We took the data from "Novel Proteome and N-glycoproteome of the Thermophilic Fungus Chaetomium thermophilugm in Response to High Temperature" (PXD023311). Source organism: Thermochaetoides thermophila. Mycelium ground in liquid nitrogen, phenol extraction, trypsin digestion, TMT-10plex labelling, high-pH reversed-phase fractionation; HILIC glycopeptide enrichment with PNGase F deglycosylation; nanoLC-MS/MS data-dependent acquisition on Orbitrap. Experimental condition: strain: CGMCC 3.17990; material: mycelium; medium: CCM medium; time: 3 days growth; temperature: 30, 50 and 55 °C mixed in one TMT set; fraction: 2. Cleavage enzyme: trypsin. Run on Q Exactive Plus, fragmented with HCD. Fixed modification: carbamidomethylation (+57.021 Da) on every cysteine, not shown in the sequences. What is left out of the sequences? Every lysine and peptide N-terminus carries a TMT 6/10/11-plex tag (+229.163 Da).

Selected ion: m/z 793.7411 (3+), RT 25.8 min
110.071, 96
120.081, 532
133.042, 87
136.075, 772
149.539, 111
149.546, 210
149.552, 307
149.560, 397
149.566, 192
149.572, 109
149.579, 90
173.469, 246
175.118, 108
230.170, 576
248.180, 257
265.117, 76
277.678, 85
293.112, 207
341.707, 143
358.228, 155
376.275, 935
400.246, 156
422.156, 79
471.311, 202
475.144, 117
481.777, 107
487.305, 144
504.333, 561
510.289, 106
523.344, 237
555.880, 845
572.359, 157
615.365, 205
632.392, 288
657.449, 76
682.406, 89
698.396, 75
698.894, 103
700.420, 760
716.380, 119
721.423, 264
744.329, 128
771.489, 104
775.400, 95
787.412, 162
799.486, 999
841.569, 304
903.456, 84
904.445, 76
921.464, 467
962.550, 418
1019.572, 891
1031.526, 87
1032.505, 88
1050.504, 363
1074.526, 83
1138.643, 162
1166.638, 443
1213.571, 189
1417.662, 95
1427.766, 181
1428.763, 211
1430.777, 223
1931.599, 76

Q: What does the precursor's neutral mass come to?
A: 2378.201 Da, which is the difference m/z − 1.00728 multiplied by 3.

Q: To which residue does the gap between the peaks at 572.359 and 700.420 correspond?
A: The spacing comes out at 128.061. That corresponds to glutamine (Q), residue mass 128.059.

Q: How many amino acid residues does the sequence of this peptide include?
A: Residue count: 15.

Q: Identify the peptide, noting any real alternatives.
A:
1) QITQVYGFYEECQQK, probability 99%

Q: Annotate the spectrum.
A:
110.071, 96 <none>
120.081, 532 <immonium F>
133.042, 87 <immonium C(cam)>
136.075, 772 <immonium Y>
149.539, 111 <none>
149.546, 210 <none>
149.552, 307 <none>
149.560, 397 <none>
149.566, 192 <none>
149.572, 109 <none>
149.579, 90 <none>
173.469, 246 <none>
175.118, 108 <none>
230.170, 576 <cleaved tag>
248.180, 257 <none>
265.117, 76 <int YE-28>
277.678, 85 <none>
293.112, 207 <int YE>
341.707, 143 <none>
358.228, 155 <b1>
376.275, 935 <y1>
400.246, 156 <none>
422.156, 79 <int YEE>
471.311, 202 <b2>
475.144, 117 <none>
481.777, 107 <none>
487.305, 144 <y2-17>
504.333, 561 <y2>
510.289, 106 <none>
523.344, 237 <none>
555.880, 845 <none>
572.359, 157 <b3>
615.365, 205 <y3-17>
632.392, 288 <y3>
657.449, 76 <none>
682.406, 89 <b4-18>
698.396, 75 <none>
698.894, 103 <none>
700.420, 760 <b4>
716.380, 119 <none>
721.423, 264 <none>
744.329, 128 <none>
771.489, 104 <a5>
775.400, 95 <y4-17>
787.412, 162 <none>
799.486, 999 <b5>
841.569, 304 <none>
903.456, 84 <y5-18>
904.445, 76 <none>
921.464, 467 <y5>
962.550, 418 <b6>
1019.572, 891 <b7>
1031.526, 87 <none>
1032.505, 88 <y6-18>
1050.504, 363 <y6>
1074.526, 83 <none>
1138.643, 162 <a8>
1166.638, 443 <b8>
1213.571, 189 <y7>
1417.662, 95 <y9>
1427.766, 181 <none>
1428.763, 211 <none>
1430.777, 223 <none>
1931.599, 76 <none>